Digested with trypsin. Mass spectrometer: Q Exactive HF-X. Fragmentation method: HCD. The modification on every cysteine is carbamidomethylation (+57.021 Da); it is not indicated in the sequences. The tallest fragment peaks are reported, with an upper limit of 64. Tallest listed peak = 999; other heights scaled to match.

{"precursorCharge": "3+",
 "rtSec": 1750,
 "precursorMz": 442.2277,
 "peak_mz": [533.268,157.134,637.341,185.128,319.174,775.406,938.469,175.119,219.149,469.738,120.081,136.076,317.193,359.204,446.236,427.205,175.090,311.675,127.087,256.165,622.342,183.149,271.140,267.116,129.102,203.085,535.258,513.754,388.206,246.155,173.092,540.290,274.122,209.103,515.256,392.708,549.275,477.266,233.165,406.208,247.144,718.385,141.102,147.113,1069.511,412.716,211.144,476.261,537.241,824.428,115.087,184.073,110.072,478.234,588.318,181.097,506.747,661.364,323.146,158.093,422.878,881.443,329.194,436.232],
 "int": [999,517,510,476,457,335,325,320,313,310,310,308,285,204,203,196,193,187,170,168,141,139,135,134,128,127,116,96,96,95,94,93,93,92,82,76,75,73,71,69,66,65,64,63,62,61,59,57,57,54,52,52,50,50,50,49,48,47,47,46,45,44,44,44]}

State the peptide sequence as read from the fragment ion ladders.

Converting the precursor at m/z 442.2277 (3+) to neutral mass gives 1323.661 Da.

The y series goes from the C-terminus, and its starting value is water plus a proton (19.018):
y1 175.119: +156.101 = R
y2 246.155: +71.036 = A
y3 317.193: +71.038 = A
y4 446.236: +129.043 = E
y5 533.268: +87.032 = S
y 775.406: +242.138 = a gap (could be E + L/I, or K + N, in either order)
y 938.469: +163.063 = Y
y 1069.511: +131.042 = M
From the final y ion to the full peptide (MH+): 255.16 = a gap (could be R + V, in either order)

Stepping through the b ions from the N-terminus, beginning from a proton (1.007):
b2 185.128: +184.121 = a gap (could be A + L/I, in either order)
b3 256.165: +71.037 = A

So far the sequence reads <gap 184.121>AMY<gap 242.138>SEAAR, with masses in place of the unread parts.

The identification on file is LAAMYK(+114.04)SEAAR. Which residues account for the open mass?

184.121 Da is LA, whose residues add up to 184.121.
242.138 Da is K(+114.04), whose residues add up to 242.138.
The peptide's calculated mass is 1323.661 Da.

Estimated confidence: 99%
Peak labels: 136.076 imm Y, 157.134 a_2, 158.093 y_1-NH3, 175.090 int(AM-CO), 175.119 y_1, 185.128 b_2, 203.085 int(AM), 246.155 y_2, 256.165 b_3, 274.122 int(AAM), 317.193 y_3, 388.206 y_6^2, 406.208 int(YK(+114.04)), 446.236 y_4, 469.738 y_7^2, 515.256 y_5-H2O, 533.268 y_5, 535.258 y_8^2, 775.406 y_6, 938.469 y_7, 1069.511 y_8